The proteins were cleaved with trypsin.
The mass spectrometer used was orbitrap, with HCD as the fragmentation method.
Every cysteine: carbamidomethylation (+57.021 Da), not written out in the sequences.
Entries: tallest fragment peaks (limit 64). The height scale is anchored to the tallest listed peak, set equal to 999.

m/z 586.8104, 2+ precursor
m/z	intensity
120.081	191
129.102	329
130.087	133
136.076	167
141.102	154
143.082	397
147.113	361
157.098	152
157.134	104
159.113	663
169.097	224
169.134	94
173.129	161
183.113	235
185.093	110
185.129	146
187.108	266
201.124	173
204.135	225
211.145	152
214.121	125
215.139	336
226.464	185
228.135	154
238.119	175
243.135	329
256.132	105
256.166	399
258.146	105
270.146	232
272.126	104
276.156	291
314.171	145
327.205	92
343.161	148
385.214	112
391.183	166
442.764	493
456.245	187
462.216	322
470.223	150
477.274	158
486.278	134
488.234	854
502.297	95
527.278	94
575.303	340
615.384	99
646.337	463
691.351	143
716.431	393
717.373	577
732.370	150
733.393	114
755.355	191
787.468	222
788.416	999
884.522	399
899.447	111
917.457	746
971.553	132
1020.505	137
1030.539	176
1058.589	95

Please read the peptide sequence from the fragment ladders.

The precursor at m/z 586.8104, charge 2+, has a neutral mass of 1171.606 Da.

Here is the y series, read from the C-terminus and starting from water plus a proton (19.018):
y1 147.113: +128.095 = K
y2 276.156: +129.043 = E
y3 391.183: +115.027 = D
y4 462.216: +71.033 = A
y5 575.303: +113.087 = L/I
y6 646.337: +71.034 = A
y7 717.373: +71.036 = A
y8 788.416: +71.043 = A
y9 917.457: +129.041 = E
y10 1030.539: +113.082 = L/I
The last y ion falls 142.07 short of MH+, which corresponds to a gap consistent with A + A

Reading the b ions from the N-terminus, with a proton (1.007) as the start:
b2 143.082: +142.075 = a gap consistent with A + A
b3 256.166: +113.084 = L/I
b4 385.214: +129.048 = E
b5 456.245: +71.031 = A
b6 527.278: +71.033 = A

From these steps alone: <142.075>LEAAALADEK. Mass does not tell L from I, so L stands for either.

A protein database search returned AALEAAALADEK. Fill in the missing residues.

142.075 Da is AA, whose residues add up to 142.074.
Peptide mass: 1171.608 Da (calculated).

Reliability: 99%
Fragment matches: y8 788.416, y9 917.457, y7 717.373, y6 646.337, b3 256.166, b2 143.082, y1 147.113, y5 575.303, y1-H2O 129.102, y4 462.216, y2 276.156, b5 456.245, y10 1030.539, y3 391.183, internal-EAAA 343.161, internal-ALE 314.171, y1-NH3 130.087, b4 385.214, y9-H2O 899.447, y2-H2O 258.146, internal-EAA 272.126, b6 527.278, internal-AAAL 327.205